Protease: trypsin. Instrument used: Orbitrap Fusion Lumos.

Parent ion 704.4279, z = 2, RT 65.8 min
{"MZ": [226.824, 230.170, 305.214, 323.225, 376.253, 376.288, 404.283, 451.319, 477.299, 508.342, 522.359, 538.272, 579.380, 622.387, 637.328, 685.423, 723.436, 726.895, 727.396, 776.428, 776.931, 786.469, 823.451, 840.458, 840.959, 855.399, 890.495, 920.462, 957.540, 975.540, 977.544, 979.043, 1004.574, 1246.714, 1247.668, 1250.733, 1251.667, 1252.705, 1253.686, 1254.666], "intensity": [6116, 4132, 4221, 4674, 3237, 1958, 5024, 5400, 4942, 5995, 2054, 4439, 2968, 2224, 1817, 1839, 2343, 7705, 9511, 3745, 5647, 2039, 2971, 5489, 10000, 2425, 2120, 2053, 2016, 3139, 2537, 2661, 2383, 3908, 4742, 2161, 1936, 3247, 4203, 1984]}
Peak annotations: 305.214 = tag ion; 376.288 = a1; 404.283 = b1; 451.319 = y1; 522.359 = y2; 622.387 = b3; 685.423 = y3; 723.436 = b4; 786.469 = y4; 957.540 = b6; 1004.574 = y6
Putative peptide: (+304.21)-VFATYAK(+304.21)
Confidence: near certain, 99%
Chemical formula: C55[13C]14H108N10[15N]4O16; Matched intensity: 21%; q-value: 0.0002; Measured neutral mass: 1406.841 Da